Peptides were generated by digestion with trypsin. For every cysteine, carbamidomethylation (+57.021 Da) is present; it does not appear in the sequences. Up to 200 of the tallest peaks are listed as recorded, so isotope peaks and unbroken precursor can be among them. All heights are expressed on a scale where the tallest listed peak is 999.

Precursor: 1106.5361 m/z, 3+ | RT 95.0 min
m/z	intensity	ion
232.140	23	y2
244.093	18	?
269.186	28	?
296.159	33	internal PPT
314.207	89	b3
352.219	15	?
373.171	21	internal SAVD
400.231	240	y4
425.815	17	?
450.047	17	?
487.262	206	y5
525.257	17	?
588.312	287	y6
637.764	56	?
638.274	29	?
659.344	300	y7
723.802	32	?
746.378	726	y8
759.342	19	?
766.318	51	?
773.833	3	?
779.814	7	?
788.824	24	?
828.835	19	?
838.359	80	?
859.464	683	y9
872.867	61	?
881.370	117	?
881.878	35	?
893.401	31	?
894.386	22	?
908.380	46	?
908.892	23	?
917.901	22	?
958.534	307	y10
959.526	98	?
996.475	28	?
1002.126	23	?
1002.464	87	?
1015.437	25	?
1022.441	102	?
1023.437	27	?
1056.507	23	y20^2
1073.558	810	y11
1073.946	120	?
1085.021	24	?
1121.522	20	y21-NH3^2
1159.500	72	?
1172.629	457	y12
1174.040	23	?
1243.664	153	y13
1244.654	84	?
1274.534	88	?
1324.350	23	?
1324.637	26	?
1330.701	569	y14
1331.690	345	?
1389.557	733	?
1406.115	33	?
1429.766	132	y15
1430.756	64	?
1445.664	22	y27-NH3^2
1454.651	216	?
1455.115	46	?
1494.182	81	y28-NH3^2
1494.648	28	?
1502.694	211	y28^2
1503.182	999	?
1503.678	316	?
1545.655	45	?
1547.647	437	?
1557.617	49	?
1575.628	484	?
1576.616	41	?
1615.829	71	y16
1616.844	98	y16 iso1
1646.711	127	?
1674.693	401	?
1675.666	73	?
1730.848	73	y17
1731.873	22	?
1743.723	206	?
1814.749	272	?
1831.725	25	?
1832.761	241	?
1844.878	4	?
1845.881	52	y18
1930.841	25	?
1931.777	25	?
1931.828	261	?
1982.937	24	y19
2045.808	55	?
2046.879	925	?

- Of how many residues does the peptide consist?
  31 residues in total.

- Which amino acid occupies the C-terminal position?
  Arginine, written R.

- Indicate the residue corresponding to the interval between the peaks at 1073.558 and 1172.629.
  The gap is 99.071, which matches valine (V), residue mass 99.068.

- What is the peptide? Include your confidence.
  SLIPPTYEASFEHDDWVSAVDVLSATSPAGR [firm, 99%]

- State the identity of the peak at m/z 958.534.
  Peak m/z 958.534 -> y10: the last 10 residues (VLSATSPAGR), charge 1+.

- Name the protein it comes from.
  Ribosome biogenesis protein YTM1 (YTM1, A0A8S9A3C4), residues 94 to 124.